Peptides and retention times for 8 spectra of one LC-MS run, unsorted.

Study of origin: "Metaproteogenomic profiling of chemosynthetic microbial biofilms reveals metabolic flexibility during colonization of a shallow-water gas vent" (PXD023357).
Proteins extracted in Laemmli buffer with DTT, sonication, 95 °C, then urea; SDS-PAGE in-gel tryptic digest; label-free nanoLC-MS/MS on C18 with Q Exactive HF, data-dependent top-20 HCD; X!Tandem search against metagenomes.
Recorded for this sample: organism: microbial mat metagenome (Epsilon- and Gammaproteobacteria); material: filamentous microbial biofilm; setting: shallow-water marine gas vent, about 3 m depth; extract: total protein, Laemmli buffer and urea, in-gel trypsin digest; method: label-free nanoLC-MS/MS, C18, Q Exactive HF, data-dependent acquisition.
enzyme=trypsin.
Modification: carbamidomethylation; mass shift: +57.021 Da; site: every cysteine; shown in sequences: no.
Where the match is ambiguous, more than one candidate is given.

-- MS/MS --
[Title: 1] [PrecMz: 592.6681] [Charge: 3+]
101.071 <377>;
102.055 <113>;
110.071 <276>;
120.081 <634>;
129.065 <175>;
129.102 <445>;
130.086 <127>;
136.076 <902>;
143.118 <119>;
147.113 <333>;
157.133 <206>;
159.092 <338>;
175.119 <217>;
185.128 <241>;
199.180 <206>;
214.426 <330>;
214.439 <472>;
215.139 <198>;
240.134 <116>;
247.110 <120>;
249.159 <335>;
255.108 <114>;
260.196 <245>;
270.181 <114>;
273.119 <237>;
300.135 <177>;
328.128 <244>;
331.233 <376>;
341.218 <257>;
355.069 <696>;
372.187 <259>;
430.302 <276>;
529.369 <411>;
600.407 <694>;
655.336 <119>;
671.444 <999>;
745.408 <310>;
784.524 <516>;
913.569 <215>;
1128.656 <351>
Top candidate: GSQVYLGSAELAAVVALK
Assignment confidence: high
Labelled peaks:
671.44 y7
136.08 immonium Y
600.41 y6
784.52 y8
129.10 y1-H2O
529.37 y5
101.07 immonium Q
331.23 y3
1128.66 y12
147.11 y1
430.30 y4
372.19 b4
341.22 int AAVV
260.20 y2
185.13 int LA
273.12 b3
913.57 y9
157.13 int LA-CO
130.09 y1-NH3
270.18 int AVV
255.11 b3-H2O
102.06 immonium E
Eluted at 145.4 min

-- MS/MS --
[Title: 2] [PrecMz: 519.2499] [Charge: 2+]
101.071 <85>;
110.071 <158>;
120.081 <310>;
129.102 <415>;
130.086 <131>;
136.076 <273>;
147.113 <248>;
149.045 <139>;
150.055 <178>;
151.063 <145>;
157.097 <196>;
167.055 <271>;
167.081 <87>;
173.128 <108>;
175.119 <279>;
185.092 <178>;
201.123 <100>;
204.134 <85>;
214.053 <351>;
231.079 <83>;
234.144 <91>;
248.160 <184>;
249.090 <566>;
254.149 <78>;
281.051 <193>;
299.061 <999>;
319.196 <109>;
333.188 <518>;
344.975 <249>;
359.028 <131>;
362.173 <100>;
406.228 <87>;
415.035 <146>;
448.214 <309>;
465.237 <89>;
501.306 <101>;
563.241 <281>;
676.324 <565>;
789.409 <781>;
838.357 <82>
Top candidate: TM(ox)ILDDGTR
Assignment confidence: high
Labelled peaks:
789.41 y7
249.09 b2
676.32 y6
333.19 y3
448.21 y4
563.24 y5
175.12 y1
185.09 b2-CH4SO
362.17 b3
231.08 b2-H2O
Eluted at 50.1 min

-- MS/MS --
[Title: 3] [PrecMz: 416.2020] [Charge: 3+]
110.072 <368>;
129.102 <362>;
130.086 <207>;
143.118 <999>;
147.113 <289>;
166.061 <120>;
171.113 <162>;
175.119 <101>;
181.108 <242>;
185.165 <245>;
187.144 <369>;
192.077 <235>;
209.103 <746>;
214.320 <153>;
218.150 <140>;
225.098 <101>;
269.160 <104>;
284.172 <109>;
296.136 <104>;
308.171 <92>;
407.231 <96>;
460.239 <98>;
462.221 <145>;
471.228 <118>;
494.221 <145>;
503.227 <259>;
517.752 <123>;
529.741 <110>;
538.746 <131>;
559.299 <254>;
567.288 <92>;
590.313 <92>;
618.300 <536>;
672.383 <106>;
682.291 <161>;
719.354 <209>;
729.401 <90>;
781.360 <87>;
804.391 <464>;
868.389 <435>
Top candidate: AVAHSVCDM(ox)IK
Assignment confidence: high
Labelled peaks:
143.12 a2
804.39 y7-CH4SO
868.39 y7
110.07 immonium H
129.10 y1-H2O
147.11 y1
503.23 y8++
130.09 y1-NH3
171.11 b2
682.29 y5
494.22 y8-H2O++
538.75 y9++
471.23 y8-CH4SO++
529.74 y9-H2O++
296.14 int AHS
407.23 y3
308.17 int VAH
781.36 y6
Eluted at 44.5 min

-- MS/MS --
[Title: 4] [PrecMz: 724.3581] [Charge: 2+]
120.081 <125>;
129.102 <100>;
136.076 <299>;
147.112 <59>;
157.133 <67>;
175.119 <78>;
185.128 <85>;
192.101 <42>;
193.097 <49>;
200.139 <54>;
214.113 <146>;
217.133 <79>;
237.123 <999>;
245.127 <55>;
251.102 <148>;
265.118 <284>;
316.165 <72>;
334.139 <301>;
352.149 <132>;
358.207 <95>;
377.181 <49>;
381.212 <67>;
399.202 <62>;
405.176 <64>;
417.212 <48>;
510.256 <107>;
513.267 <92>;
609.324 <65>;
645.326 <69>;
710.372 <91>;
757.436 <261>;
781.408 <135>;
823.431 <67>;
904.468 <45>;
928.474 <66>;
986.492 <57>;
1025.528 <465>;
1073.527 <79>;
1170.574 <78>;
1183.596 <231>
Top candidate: TYSAPFATVEYAK
Assignment confidence: high
Labelled peaks:
237.12 a2
1025.53 y9
334.14 b3-H2O
136.08 immonium Y
265.12 b2
1183.60 y11
251.10 int YS
781.41 y7
352.15 b3
120.08 immonium F
510.26 y4
129.10 y1-H2O
513.27 y9++
710.37 y6
217.13 int PF-CO
316.17 int APF
645.33 int PFATVE
381.21 y3
928.47 y8
609.32 y5
405.18 b4-H2O
147.11 y1
245.13 int PF
200.14 y2-H2O
417.21 int PFAT
Eluted at 108.2 min

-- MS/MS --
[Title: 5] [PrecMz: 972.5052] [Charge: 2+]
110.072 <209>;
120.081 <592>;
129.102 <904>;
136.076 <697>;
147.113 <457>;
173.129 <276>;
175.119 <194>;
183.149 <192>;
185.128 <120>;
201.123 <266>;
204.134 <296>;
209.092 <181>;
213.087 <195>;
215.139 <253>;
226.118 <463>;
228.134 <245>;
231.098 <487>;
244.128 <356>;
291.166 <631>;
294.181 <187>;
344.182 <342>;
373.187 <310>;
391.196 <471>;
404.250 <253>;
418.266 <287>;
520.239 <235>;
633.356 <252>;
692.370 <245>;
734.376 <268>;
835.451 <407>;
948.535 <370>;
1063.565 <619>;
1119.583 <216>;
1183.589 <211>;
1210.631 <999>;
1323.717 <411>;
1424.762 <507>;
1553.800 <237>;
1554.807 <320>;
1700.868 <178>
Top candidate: EKFDTLFDLTTTQLSGK
Assignment confidence: high
Labelled peaks:
1210.63 y11
129.10 y1-H2O
291.17 y3
1063.57 y10
120.08 immonium F
1424.76 y13
391.20 int KFD
147.11 y1
1323.72 y12
835.45 y8
948.54 y9
204.13 y2
173.13 int LS-CO
734.38 b6
201.12 int LS
215.14 int TL
404.25 y4
633.36 y6
520.24 b4
Eluted at 142.9 min

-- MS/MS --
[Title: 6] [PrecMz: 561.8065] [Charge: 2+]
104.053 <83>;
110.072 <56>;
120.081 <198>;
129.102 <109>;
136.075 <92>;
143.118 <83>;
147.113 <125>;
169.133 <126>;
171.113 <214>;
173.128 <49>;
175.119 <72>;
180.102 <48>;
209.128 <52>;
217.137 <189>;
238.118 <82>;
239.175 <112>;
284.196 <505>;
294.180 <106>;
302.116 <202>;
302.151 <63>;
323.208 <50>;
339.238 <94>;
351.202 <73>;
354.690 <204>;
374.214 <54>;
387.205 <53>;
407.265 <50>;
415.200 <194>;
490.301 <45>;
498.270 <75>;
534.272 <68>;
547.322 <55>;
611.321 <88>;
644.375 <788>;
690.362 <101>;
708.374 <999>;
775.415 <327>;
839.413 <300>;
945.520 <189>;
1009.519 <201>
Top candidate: IGIMPGM(ox)IFK
Assignment confidence: high
Labelled peaks:
708.37 y6
644.38 y6-CH4SO
284.20 b3
775.42 y7-CH4SO
839.41 y7
171.11 b2
354.69 y6++
302.12 int PGM(ox)
1009.52 y9
120.08 immonium F
415.20 int PGM(ox)I
945.52 y9-CH4SO
147.11 y1
129.10 y1-H2O
294.18 y2
611.32 y5
143.12 a2
104.05 immonium M
302.15 int GIM
547.32 y5-CH4SO
407.27 y3
490.30 y4-CH4SO
Eluted at 132.2 min

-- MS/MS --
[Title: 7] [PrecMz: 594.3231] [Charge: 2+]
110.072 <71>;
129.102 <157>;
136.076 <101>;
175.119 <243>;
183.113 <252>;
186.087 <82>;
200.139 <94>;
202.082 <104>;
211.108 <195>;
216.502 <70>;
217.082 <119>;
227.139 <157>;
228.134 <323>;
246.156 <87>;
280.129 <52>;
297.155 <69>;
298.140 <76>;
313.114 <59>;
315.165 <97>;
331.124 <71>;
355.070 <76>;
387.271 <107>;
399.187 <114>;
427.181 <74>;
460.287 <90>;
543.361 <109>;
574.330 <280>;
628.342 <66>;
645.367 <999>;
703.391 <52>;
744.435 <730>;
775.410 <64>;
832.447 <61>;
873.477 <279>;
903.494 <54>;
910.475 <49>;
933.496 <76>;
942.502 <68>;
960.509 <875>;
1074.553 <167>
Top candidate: LNSEVANTLAR
Assignment confidence: high
Labelled peaks:
645.37 y6
960.51 y9
744.44 y7
228.13 b2
574.33 y5
873.48 y8
175.12 y1
211.11 b2-NH3
1074.55 y10
217.08 int SE
202.08 int NS
315.17 b3
200.14 a2
460.29 y4
246.16 y2
186.09 int AN
298.14 b3-NH3
427.18 b4-NH3
331.12 int NSE
297.16 b3-H2O
628.34 y6-NH3
313.11 int NSE-H2O
Eluted at 67.0 min

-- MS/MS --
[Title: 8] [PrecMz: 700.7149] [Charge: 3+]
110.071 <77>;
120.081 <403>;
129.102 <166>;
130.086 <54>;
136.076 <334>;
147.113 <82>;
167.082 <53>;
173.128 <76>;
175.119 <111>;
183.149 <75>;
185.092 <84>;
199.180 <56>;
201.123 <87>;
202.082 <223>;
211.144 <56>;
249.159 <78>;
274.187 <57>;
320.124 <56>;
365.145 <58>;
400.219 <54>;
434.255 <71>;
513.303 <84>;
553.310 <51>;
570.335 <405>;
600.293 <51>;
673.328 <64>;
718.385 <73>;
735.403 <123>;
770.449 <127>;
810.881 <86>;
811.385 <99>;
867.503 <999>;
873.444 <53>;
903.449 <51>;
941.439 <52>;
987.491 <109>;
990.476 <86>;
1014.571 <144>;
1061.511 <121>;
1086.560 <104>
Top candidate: GDKVICSINVFPSIPQAVR
Assignment confidence: high
Labelled peaks:
867.50 y8
570.34 y5
120.08 immonium F
1014.57 y9
770.45 y7
175.12 y1
987.49 b9
1086.56 b10
201.12 int SI
185.09 int PS
513.30 b5
173.13 int SI-CO
183.15 int IP-CO
434.26 y8++
673.33 b6
274.19 y2
211.14 int IP
400.22 b4
167.08 int PS-H2O
873.44 b8
553.31 y5-NH3
Eluted at 134.5 min